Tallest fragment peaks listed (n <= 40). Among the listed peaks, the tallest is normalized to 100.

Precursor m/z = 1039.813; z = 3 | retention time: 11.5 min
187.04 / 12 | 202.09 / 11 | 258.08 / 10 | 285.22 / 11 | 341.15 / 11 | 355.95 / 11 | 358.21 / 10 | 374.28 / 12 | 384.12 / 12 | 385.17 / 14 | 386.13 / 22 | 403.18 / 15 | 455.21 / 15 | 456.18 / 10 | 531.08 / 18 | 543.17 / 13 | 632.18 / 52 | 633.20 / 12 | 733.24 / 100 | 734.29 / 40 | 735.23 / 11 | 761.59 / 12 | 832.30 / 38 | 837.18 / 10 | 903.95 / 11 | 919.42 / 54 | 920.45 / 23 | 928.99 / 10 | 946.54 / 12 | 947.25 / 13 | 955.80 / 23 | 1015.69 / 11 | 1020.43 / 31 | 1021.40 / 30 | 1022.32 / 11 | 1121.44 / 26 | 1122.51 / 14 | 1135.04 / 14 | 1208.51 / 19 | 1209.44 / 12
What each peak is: [(187.04, "b2"), (202.09, "y3++"), (258.08, "y2-NH3"), (384.12, "b4-H2O"), (385.17, "y3-H2O or b4-NH3"), (386.13, "y3-NH3"), (403.18, "y3"), (455.21, "b5-H2O"), (531.08, "y4"), (543.17, "b6-NH3"), (632.18, "y5"), (633.20, "y5 M+1"), (733.24, "y6"), (734.29, "y6 M+1"), (832.30, "y7"), (919.42, "y8"), (920.45, "y8 M+1"), (946.54, "b19-H2O++"), (955.80, "b19++"), (1020.43, "y9"), (1121.44, "y10"), (1122.51, "y10 M+1"), (1135.04, "y21++"), (1208.51, "y11"), (1209.44, "y11 M+1")]
Possible sequences:
#1 VSNTASTTSHMTTTNSSNSSTTSVTTQQQK, 0.90
Mods: none | Chemical formula: C121H205N39O55S | Matched intensity: 77% | Cleavages seen: 11 of 29 | Protein: CIN85 and CD2AP related, isoform J (cindr, A0A0B4KI34) | Location: 395-424 | Species: Drosophila melanogaster | Precursor neutral mass: 3116.417 Da

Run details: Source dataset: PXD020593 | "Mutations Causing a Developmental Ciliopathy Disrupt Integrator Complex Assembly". Species listed for the study: Drosophila melanogaster and Homo sapiens. Protease: trypsin. Recorded on Orbitrap Fusion. Fragment masses are of low resolution, good to about 0.5 m/z.